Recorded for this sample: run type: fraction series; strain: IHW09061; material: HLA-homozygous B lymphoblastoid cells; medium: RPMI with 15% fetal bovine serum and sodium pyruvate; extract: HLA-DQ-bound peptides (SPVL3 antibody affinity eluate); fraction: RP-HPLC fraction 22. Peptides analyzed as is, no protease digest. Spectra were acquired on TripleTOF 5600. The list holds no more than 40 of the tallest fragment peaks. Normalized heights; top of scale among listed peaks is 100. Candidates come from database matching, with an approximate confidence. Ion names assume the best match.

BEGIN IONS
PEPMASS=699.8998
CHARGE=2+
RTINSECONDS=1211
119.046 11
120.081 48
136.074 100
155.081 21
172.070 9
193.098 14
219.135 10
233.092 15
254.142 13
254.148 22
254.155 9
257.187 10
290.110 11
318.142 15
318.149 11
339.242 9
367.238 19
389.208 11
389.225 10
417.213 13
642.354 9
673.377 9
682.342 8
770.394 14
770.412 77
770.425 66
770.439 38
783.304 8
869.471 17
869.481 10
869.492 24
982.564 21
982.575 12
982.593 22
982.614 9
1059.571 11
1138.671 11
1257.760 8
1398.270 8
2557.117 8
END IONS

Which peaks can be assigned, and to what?
770.412: y8
869.481: y9 +V
982.564: y10 +L
1138.671: y12 +GV
318.142: b3 +YPG
417.213: b4 +V
642.354: b13^2+
254.148: internal PGV
367.238: internal PGVL
136.074: imm. Y

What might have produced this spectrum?
1) YPGVLVPSSRGGLP [99%]